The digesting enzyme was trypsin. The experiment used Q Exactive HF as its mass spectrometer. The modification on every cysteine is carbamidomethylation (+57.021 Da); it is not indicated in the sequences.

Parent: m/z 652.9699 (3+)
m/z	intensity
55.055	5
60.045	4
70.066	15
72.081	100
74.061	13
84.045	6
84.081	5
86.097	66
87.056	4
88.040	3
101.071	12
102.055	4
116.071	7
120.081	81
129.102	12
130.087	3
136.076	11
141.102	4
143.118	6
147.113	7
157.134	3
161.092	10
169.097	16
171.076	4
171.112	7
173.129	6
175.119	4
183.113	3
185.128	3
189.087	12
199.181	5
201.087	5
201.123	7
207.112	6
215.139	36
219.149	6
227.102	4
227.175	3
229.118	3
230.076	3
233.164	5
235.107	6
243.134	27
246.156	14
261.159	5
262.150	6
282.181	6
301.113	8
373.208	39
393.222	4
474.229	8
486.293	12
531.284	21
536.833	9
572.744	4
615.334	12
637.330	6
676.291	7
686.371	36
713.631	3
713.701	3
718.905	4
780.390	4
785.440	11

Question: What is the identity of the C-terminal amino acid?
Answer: K, that is, lysine.

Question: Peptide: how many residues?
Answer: The peptide is 17 residues long.

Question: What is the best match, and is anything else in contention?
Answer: TSEDKDFDSFVAELPEK 0.90

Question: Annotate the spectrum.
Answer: immonium S at 60.045 | immonium P at 70.066 | immonium V at 72.081 | y1(2+) at 74.061 | immonium E-H2O at 84.045 | immonium K-NH3 at 84.081 | immonium L/I at 86.097 | immonium D at 88.040 | immonium E at 102.055 | immonium F at 120.081 | y1-H2O at 129.102 | y1-NH3 at 130.087 | VA-CO internal at 143.118 | y1 at 147.113 | a2 at 161.092 | b2-H2O at 171.076 | VA internal at 171.112 | b2 at 189.087 | AE internal at 201.087 | SF-CO internal at 207.112 | EL-CO internal at 215.139 | PE internal at 227.102 | SF internal at 235.107 | EL internal at 243.134 | y3 at 373.208 | y7(2+) at 393.222 | y4 at 486.293 | y5 at 615.334 | y6 at 686.371 | y7 at 785.440

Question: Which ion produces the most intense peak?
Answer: Peak at m/z 72.081, assigned immonium V: the immonium ion of valine.

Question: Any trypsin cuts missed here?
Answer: No cut occurred after K5, so the count is 1.